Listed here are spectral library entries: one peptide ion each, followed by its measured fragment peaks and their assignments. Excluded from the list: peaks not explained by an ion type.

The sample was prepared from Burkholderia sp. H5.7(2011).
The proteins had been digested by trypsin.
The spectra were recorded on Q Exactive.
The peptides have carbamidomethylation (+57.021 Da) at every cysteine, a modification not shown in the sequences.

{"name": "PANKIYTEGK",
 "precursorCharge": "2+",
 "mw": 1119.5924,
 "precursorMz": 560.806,
 "mz": [84.081, 86.097, 101.108, 129.103, 130.087, 136.076, 141.102, 147.113, 169.097, 186.124, 187.108, 204.135, 243.146, 277.155, 283.141, 314.183, 315.166, 333.177, 356.229, 394.210, 411.236, 416.215, 419.737, 427.267, 434.225, 468.249, 476.759, 503.765, 506.309, 512.278, 519.296, 524.320, 551.799, 552.293, 579.279, 597.289, 687.383, 692.365, 710.373, 788.430, 838.467, 917.472, 935.489, 952.511, 1023.548],
 "h": [49, 6, 5, 70, 20, 11, 83, 29, 73, 23, 6, 100, 25, 4, 43, 6, 20, 18, 7, 10, 34, 5, 4, 6, 38, 6, 14, 4, 18, 17, 3, 24, 8, 22, 9, 68, 9, 7, 57, 5, 22, 9, 6, 38, 28],
 "ion": ["immonium K-NH3", "immonium L/I", "immonium K", "y1-H2O", "y1-NH3", "immonium Y", "a2", "y1", "b2", "y2-H2O", "y2-NH3", "y2", "internal-NK", "internal-IY", "b3", "internal-ANK", "y3-H2O", "y3", "internal-NKI", "b4-NH3", "b4", "y4-H2O", "y7++", "internal-ANKI", "y4", "y8-NH3++", "y8++", "y9-NH3++", "b5-H2O", "y9++", "internal-NKIY", "b5", "precursor-H2O++", "precursor-NH3++", "y5-H2O", "y5", "b6", "y6-H2O", "y6", "b7", "y7", "b8", "y8-NH3", "y8", "y9"]}
Reliability: 99%